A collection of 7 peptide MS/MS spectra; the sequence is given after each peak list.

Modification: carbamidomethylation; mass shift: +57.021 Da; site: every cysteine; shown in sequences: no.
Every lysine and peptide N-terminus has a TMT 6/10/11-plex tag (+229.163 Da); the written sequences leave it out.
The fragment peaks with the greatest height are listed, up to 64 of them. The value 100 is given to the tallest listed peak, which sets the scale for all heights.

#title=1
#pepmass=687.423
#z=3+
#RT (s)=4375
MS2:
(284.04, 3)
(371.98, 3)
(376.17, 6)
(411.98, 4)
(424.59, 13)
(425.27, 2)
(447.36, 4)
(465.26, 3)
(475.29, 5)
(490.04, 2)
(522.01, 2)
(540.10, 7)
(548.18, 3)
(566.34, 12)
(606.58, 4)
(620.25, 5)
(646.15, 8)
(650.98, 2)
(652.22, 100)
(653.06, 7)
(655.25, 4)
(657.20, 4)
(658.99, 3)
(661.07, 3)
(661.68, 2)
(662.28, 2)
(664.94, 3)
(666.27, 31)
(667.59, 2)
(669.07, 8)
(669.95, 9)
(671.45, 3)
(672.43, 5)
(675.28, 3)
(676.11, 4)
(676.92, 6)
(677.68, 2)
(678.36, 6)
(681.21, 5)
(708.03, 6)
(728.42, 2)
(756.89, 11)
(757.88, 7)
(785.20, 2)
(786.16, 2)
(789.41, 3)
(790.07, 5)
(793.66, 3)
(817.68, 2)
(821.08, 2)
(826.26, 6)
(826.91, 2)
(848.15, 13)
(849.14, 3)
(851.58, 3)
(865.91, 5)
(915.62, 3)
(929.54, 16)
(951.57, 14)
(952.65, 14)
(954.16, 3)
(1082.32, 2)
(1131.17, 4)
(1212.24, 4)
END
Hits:
- VLGRPIIPYLCTAK at M+1: high
Modified residues: only the fixed ones; From protein: Nuclear prelamin A recognition factor (Narf, Q9CYQ7); Species: Mus musculus; Observed mass: 2059.247 Da (M+1 peak)
Identified fragments:
756.89: b11²⁺
376.17: y1
865.91: y13²⁺
447.36: y2
655.25: b4
548.18: y3

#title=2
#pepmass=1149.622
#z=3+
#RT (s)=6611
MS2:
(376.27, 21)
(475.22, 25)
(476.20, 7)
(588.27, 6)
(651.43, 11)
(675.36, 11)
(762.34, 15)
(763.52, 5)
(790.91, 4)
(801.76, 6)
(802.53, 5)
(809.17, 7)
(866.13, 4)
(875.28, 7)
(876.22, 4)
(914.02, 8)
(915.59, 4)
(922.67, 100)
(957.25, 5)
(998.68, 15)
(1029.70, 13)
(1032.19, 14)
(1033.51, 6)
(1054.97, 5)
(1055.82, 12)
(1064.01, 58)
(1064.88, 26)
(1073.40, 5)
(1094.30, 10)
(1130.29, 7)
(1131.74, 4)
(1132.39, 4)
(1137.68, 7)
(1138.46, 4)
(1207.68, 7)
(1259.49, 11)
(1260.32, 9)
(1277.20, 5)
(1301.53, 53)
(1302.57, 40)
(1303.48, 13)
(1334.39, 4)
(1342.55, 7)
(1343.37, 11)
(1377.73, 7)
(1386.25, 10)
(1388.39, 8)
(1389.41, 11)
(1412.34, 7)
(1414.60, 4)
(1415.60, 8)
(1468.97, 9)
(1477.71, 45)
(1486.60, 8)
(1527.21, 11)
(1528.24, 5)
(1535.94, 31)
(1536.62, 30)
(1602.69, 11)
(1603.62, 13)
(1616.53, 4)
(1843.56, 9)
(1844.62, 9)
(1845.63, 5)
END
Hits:
- CSALEELNLENNNISTLPESLLSSLVK at M+1: high
Modified residues: only the fixed ones; From protein: Leucine-rich repeat protein SHOC-2 (Shoc2, O88520); Species: Mus musculus; Observed mass: 3445.844 Da (M+1 peak)
Identified fragments:
922.67: b14²⁺
1064.01: b17-H2O²⁺
1301.53: y10
1477.71: b25-H2O²⁺ or b25-NH3²⁺
1302.57: y10 M+1
1535.94: b26²⁺
475.22: y2
376.27: y1
762.34: y5
1032.19: b7
1603.62: y13 M+1
1029.70: y17²⁺
1259.49: b9
1527.21: b26-H2O²⁺ or b26-NH3²⁺
1602.69: y13
651.43: y10²⁺
675.36: y4
1386.25: b23²⁺
1094.30: y18²⁺
1260.32: b9 M+1
1844.62: b14 M+1
1843.56: b14
1486.60: b25²⁺
1388.39: b10
1207.68: y20²⁺
476.20: y2 M+1
875.28: y6
1342.55: b22²⁺
588.27: y3
801.76: y13²⁺
763.52: y5 M+1
1277.20: b21-H2O²⁺
1414.60: y11
1616.53: b12
915.59: y15²⁺
876.22: y6 M+1

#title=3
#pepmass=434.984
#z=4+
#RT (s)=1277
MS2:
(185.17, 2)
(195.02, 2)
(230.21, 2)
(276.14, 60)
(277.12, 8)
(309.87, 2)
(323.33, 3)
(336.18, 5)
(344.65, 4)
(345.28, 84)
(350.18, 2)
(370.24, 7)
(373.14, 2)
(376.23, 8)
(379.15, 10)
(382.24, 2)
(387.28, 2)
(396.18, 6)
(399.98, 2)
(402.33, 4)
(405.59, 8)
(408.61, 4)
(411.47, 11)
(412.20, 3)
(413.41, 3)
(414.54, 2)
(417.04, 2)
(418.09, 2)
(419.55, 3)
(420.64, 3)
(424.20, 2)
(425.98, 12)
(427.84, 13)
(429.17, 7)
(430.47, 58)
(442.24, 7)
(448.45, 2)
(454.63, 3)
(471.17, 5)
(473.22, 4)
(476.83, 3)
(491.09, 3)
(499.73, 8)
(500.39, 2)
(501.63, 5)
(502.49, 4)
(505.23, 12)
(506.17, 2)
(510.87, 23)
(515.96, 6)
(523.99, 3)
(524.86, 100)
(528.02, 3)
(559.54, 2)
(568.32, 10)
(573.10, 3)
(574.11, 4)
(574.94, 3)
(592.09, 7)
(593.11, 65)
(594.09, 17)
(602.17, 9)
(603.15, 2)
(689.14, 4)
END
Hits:
- QLMHN[Deamidated]GHPSEK: high
Modified residues: deamidation on N5; From protein: Spectrin beta chain, non-erythrocytic 1 (Sptbn1, Q62261); Species: Mus musculus; Observed mass: 1735.907 Da
Identified fragments:
524.86: b7²⁺
345.28: y4²⁺
276.14: y5³⁺
430.47: prec-H2O⁴⁺
427.84: b5²⁺
505.23: y2
411.47: b9³⁺
568.32: y8²⁺
379.15: y8³⁺
602.17: b3
376.23: y1
471.17: b2
603.15: b3 M+1
506.17: y2 M+1

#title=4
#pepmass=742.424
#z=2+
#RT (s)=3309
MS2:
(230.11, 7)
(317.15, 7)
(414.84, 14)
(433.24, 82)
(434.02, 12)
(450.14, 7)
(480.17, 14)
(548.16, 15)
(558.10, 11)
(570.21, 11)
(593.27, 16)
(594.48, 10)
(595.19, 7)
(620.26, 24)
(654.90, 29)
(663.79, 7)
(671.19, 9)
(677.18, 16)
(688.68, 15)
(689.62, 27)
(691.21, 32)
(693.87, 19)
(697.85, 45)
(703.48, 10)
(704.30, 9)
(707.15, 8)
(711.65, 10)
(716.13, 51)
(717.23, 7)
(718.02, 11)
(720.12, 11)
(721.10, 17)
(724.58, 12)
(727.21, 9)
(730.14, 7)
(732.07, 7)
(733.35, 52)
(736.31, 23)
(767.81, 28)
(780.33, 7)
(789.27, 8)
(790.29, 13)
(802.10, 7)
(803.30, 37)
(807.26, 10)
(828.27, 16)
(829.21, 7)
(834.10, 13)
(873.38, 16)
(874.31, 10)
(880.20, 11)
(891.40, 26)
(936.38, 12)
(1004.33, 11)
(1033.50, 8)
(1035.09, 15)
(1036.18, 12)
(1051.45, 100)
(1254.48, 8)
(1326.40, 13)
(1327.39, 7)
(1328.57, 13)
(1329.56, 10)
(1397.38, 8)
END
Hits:
- SYLTLEN[Deamidated]GK: high
Modified residues: deamidation on N7; From protein: Gamma-aminobutyric acid type B receptor subunit 1 (Gabbr1, Q9WV18); Species: Mus musculus; Observed mass: 1482.833 Da
Identified fragments:
1051.45: b7
433.24: y2
733.35: prec-H2O²⁺
891.40: y6
593.27: b3
677.18: y4
873.38: y6-H2O
548.16: y3
480.17: b2
790.29: y5
936.38: b6
807.26: b5
874.31: y6-H2O M+1
1033.50: b7-H2O
317.15: b1

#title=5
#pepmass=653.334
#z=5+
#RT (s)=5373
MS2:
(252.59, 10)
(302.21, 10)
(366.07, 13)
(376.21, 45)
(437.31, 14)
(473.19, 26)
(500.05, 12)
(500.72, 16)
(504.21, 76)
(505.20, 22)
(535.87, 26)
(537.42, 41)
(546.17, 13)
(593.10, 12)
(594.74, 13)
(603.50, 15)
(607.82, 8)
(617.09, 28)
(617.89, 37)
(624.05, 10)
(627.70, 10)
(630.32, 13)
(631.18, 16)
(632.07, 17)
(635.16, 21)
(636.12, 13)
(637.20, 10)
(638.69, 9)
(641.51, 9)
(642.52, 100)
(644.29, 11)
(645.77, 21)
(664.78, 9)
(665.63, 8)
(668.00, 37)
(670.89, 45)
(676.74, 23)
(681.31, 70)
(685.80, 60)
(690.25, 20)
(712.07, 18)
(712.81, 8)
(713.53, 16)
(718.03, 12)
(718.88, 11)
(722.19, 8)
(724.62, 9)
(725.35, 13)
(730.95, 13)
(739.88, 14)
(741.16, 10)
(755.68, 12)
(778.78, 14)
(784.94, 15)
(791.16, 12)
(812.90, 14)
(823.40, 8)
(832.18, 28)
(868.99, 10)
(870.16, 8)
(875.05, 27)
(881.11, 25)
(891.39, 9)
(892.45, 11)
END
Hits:
- VEGDTCSLNEFSITGSTYAPIGEVQK at M+2: fairly high
Modified residues: only the fixed ones; From protein: Sarcoplasmic/endoplasmic reticulum calcium ATPase 2 (Atp2a2, O55143); Species: Mus musculus; Observed mass: 3261.634 Da (M+2 peak)
Identified fragments:
504.21: y2
376.21: y1
668.00: y10²⁺ or b10²⁺
505.20: y2 M+1
603.50: y3
630.32: b4
891.39: b6

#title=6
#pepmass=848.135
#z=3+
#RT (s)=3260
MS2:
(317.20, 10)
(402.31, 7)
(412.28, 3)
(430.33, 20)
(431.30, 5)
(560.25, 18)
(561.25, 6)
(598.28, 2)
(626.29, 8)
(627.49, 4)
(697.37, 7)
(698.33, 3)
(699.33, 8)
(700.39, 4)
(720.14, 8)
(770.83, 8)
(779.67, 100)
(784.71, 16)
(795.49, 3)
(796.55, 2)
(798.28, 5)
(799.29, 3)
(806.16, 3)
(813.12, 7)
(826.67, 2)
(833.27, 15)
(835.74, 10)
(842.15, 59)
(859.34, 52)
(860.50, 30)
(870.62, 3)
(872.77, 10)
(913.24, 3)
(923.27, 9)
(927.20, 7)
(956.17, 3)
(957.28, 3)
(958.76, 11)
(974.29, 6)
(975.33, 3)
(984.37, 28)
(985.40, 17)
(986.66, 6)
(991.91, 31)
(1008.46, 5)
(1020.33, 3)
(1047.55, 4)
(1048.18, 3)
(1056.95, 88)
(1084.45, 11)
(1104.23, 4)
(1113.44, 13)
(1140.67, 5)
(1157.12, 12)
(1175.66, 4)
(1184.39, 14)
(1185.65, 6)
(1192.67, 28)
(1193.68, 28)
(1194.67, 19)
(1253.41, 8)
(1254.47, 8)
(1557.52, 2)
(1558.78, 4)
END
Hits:
- SLPVATGEPKEDGLEGQISR at M+1: fairly high
- SLPVATGEPKEDGLEGQ[Deamidated]ISR: very low
Modified residues: only the fixed ones; From protein: N-terminal EF-hand calcium-binding protein 2 (Necab2, Q91ZP9); Species: Mus musculus; Observed mass: 2541.383 Da (M+1 peak)
Identified fragments for the first candidate:
779.67: y12²⁺
1056.95: y18²⁺
859.34: y8
991.91: b15²⁺
860.50: y8 M+1
984.37: b8
430.33: b2
560.25: y5
985.40: b8 M+1
784.71: b11²⁺
833.27: b12-H2O²⁺ or b12-NH3²⁺
1184.39: b19²⁺
1113.44: y19²⁺
1084.45: b17²⁺
958.76: y16²⁺
317.20: b1
872.77: y14²⁺
923.27: y15²⁺
720.14: b10²⁺
770.83: y12-NH3²⁺ or y12-H2O²⁺
626.29: b4
927.20: b14²⁺
697.37: b5
974.29: y9
561.25: y5 M+1
798.28: b6
431.30: b2 M+1
1140.67: b18²⁺
1104.23: y19-H2O²⁺
1047.55: y18-H2O²⁺
870.62: b13²⁺
698.33: b5 M+1
1020.33: b16²⁺
975.33: y9 M+1
412.28: b2-H2O
799.29: b6 M+1

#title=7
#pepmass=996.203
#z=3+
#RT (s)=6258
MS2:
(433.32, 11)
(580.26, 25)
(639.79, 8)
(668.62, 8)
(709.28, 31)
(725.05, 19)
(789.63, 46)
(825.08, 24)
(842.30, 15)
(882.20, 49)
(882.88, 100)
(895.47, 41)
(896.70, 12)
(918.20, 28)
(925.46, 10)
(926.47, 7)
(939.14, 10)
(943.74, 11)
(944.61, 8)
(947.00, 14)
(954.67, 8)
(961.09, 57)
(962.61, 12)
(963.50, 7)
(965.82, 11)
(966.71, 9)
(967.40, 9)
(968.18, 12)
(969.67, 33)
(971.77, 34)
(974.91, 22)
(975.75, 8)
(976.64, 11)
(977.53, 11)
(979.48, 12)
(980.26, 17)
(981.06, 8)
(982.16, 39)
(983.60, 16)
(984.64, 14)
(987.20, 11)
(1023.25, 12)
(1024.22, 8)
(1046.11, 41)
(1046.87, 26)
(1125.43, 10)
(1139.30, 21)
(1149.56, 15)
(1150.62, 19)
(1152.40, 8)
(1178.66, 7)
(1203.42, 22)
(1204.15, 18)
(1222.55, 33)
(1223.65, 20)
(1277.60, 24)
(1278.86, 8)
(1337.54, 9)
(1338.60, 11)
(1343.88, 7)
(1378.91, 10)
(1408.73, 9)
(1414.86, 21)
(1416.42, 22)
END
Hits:
- AVGRPAQLGAQGLEADAQQWEFGK at M+1: fairly high
Modified residues: only the fixed ones; From protein: 182 kDa tankyrase-1-binding protein (Tnks1bp1, P58871); Species: Mus musculus; Observed mass: 2985.587 Da (M+1 peak)
Identified fragments:
882.88: b16²⁺
789.63: b14²⁺
895.47: y5
1046.11: b19²⁺
982.16: b18²⁺
1222.55: y8
709.28: y4
918.20: b17²⁺ or y14²⁺
580.26: y3
1277.60: b22²⁺
825.08: b15²⁺
1203.42: b21²⁺
1139.30: b20²⁺
1223.65: y8 M+1
725.05: b13²⁺
1150.62: b10
433.32: y2
1408.73: y10
1337.54: y9
668.62: b12²⁺
639.79: b11²⁺
1278.86: b11

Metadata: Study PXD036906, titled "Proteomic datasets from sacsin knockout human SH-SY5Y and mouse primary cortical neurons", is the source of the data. This one is from Mus musculus. Proteins were digested with trypsin. Note that fragmentation was by CID. MS2 resolution: low (0.5 m/z tolerance).